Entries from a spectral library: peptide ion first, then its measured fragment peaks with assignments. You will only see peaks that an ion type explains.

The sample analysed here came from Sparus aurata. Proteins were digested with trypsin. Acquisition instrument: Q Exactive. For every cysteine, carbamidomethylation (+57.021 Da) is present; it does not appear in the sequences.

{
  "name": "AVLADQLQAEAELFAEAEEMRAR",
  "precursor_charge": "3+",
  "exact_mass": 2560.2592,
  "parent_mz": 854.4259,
  "masses": [185.128,185.165,187.071,200.103,201.087,213.159,242.150,244.093,261.159,284.196,300.155,315.129,355.233,357.177,428.214,470.261,533.299,598.320,661.828,662.335,717.349,761.869,826.390,845.396,861.908,916.932,917.428,925.937,974.428,982.480,1037.506,1037.995,1045.479,1046.512,1062.503,1095.511,1104.022,1131.031,1139.541,1187.560,1192.536,1196.083,1209.561,1322.650],
  "heights": [169,90,61,50,68,71,126,209,52,471,187,173,97,67,171,64,88,52,121,128,65,332,292,55,674,188,417,999,58,724,67,320,81,531,60,110,842,97,821,52,75,404,62,54],
  "label": ["int. LA","int. VL-CO","int. AD","int. QA","int. AE","int. VL","int. QL","int. DQ","int. LF","b3","int. LAD","int. ADQ","b4","int. DQL","int. LADQ","b5","y4","b6","y11 2+","y5","y12-H2O 2+","y13 2+","y14 2+","y7-NH3","y15 2+","y16-H2O 2+","y16-NH3 2+","y16 2+","y8-NH3","y17 2+","y18-H2O 2+","y18-NH3 2+","y9-NH3","y18 2+","y9","y19-NH3 2+","y19 2+","y20-NH3 2+","y20 2+","y21-NH3 2+","y10-NH3","y21 2+","y10","y11"]
}
Confidence: high

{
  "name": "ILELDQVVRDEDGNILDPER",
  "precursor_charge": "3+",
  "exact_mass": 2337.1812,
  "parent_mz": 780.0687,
  "masses": [175.118,185.091,199.179,200.138,201.122,213.086,215.138,216.097,227.101,227.174,228.133,229.117,243.133,244.091,356.216,357.175,384.186,400.180,401.212,516.239,629.322,714.837,764.372,813.902,869.418,877.931,913.470,935.444,991.984,1047.509,1056.505,1104.537,1113.051,1272.568],
  "heights": [247,86,546,86,84,62,87,133,77,342,44,121,128,94,85,76,85,114,999,102,216,51,73,72,63,209,165,509,227,87,495,48,153,48],
  "label": ["y1","int. DP-CO","a2","int. QV-CO","int. LD-CO","int. DP","int. LE-CO","int. DQ-CO","int. PE","b2","int. QV","int. LD","int. LE","int. DQ","b3","int. LDQ","y3-NH3","int. DGNI","y3","y4","y5","y12 2+","y13 2+","y14 2+","y15-NH3 2+","y15 2+","y8","y16 2+","y17 2+","y18-H2O 2+","y18 2+","y19-NH3 2+","y19 2+","y11"]
}
Confidence: high

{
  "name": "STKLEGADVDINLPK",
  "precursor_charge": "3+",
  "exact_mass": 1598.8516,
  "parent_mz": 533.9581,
  "masses": [129.102,130.086,147.112,161.091,189.086,226.153,244.091,244.164,299.170,317.180,330.127,343.159,357.247,392.693,412.253,428.250,430.264,442.227,454.262,456.243,471.290,527.948,528.282,559.306,584.373,616.325,687.363,699.399,780.464,784.378,798.467,802.389,913.494,1016.484],
  "heights": [750,132,288,115,118,144,158,999,184,63,56,416,136,73,100,60,151,55,63,85,279,43,48,131,296,101,99,788,224,87,116,485,102,71],
  "label": ["y1-H2O","y1-NH3","y1","a2","b2","y2-H2O","int. GAD","y2","b3-H2O","b3","int. DVD","int. DIN","y3","b8-H2O 2+","b4-H2O","int. KLEG","b4","b9-H2O 2+","y4-NH3","int. DINL","y4","precursor-H2O 3+","precursor-NH3 3+","b5","y5","b6","b7","y6","y7-H2O","b8-H2O","y7","b8","y8","b10"]
}
Confidence: high

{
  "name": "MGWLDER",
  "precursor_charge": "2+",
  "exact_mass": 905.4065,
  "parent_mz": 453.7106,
  "masses": [84.045,86.097,88.040,102.055,104.053,112.087,158.092,159.091,161.074,175.118,189.068,287.134,304.160,351.164,375.147,419.187,532.270,718.347,775.369],
  "heights": [79,999,77,84,477,16,21,315,36,135,58,17,310,50,29,83,129,56,172],
  "label": ["E-H2O immonium","L/I immonium","D immonium","E immonium","M immonium","R-NH3 immonium","y1-NH3","W immonium","a2","y1","b2","y2-NH3","y2","y5-NH3 2+","b3","y3","y4","y5","y6"]
}
Confidence: high